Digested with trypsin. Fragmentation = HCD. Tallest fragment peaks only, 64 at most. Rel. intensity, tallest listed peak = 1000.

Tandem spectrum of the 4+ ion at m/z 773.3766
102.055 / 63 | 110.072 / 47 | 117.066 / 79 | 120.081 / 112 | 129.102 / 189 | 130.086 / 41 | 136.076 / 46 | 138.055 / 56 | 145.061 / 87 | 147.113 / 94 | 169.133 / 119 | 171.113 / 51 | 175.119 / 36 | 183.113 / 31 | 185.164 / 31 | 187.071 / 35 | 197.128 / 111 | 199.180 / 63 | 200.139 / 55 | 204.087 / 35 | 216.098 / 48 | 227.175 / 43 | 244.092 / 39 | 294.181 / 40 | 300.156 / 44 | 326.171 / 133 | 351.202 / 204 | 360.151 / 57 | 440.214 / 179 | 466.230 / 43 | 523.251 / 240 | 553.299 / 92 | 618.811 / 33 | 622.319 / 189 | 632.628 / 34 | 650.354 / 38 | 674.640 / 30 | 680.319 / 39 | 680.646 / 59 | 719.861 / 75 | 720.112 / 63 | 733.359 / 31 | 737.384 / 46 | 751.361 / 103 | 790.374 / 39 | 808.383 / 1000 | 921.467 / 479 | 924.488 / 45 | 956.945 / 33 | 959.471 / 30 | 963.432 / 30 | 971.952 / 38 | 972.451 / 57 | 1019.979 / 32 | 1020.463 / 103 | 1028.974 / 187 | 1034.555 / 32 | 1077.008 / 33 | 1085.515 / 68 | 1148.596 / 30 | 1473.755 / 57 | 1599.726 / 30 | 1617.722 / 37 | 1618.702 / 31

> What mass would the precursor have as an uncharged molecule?
That works out to 3089.477 Da: (m/z − 1.00728) × 4.

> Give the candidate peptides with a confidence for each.
GSNTC(cam)EVHFENTKIPVENILGEVGDGFK, probability 0.99

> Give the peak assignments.
102.055 E immonium | 110.072 H immonium | 117.066 a2 | 120.081 F immonium | 129.102 y1-H2O | 130.086 y1-NH3 | 145.061 b2 | 147.113 y1 | 169.133 int(PV-CO) | 171.113 int(LG) | 187.071 int(GE) | 197.128 int(PV) | 199.180 int(IL-CO) | 216.098 int(NT) | 227.175 int(IL) | 244.092 int(EN) | 294.181 y2 | 300.156 int(LGE) | 326.171 int(PVE) | 351.202 y3 | 360.151 b4 | 440.214 int(PVEN) | 466.230 y4 | 523.251 y5 | 553.299 int(PVENI) | 622.319 y6 | 737.384 y14++ | 751.361 y7 | 790.374 y8-H2O | 808.383 y8 | 921.467 y9 | 963.432 b17-NH3++ | 971.952 b17++ | 972.451 b17++ M+1 | 1020.463 b18-NH3++ | 1028.974 b18++ | 1034.555 y10 | 1077.008 b19-NH3++ | 1085.515 b19++ | 1148.596 y11 | 1473.755 y14 | 1599.726 b14-H2O | 1617.722 b14

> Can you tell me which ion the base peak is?
The signal at m/z 808.383 corresponds to y8, namely the last 8 residues (GEVGDGFK), charge 1+.

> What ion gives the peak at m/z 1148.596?
The ion y11 gives the peak at m/z 1148.596; it corresponds to the last 11 residues (NILGEVGDGFK), charge 1+.

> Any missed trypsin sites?
The missed-cleavage count is 1, with no cut after K13.